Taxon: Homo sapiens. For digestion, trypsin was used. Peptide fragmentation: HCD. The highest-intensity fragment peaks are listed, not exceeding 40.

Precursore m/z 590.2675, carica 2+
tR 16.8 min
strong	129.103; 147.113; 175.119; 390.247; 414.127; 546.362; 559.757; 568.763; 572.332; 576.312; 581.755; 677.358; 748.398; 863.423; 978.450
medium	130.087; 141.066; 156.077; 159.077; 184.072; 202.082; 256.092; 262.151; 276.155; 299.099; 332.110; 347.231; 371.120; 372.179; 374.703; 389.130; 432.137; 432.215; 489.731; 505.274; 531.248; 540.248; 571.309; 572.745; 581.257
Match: [+43.0058]-GTDDATADSRK
Assignment confidence: confident, 99%
Formula: C44H74N16O22; Intensity explained: 61%; From protein: Dipeptidyl peptidase 4 (DPP4, P27487); Protein's organism: Homo sapiens; Measured neutral mass: 1178.520 Da
Ion assignments:
147.113: y(1) +K
390.247: y(3) +SR
505.274: y(4) +D
576.312: y(5) +A
677.358: y(6) +T
748.398: y(7) +A
374.703: y(7)++
863.423: y(8) +D
432.215: y(8)++
978.450: y(9) +D
489.731: y(9)++
540.248: y(10)++ +T
202.082: b(2) +[+43.0058]-GT
432.137: b(4) +DD
129.103: y(1)-H2O
130.087: y(1)-NH3
531.248: y(10)-H2O++
184.072: b(2)-H2O
299.099: b(3)-H2O
414.127: b(4)-H2O
581.257: p-H2O++
581.755: p-NH3++
332.110: internal-TDD